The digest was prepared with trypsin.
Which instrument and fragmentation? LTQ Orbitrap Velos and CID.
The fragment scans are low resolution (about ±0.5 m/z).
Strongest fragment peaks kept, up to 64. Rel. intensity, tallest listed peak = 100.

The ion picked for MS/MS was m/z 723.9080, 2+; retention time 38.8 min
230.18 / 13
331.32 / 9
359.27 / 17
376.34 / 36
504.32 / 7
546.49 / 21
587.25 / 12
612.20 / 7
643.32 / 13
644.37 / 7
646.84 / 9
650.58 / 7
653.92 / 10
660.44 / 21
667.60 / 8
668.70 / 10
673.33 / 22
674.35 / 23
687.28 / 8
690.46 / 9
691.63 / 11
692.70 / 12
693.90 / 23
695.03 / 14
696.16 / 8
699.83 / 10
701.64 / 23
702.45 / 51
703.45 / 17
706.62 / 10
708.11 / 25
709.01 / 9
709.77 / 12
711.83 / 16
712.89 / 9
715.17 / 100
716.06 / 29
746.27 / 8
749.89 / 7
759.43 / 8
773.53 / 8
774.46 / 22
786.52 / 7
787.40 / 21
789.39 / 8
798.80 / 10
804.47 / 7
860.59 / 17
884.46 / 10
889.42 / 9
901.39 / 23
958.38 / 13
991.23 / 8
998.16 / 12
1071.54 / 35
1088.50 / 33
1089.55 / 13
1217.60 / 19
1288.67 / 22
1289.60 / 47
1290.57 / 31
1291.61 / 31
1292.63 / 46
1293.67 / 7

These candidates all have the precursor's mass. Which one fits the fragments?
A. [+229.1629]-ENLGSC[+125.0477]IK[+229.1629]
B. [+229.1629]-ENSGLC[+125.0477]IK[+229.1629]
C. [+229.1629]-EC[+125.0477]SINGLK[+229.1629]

Candidate C.

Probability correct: 99%
Fragment matches: 331.32 [a1] | 359.27 [b1] | 376.34 [y1] | 546.49 [y3] | 587.25 [b2] | 660.44 [y4] | 674.35 [b3] | 715.17 [prec-H2O(2+)] | 759.43 [a4] | 773.53 [y5] | 787.40 [b4] | 860.59 [y6] | 884.46 [b5-NH3] | 901.39 [b5] | 958.38 [b6] | 1071.54 [b7] | 1088.50 [y7] | 1089.55 [y7 iso1]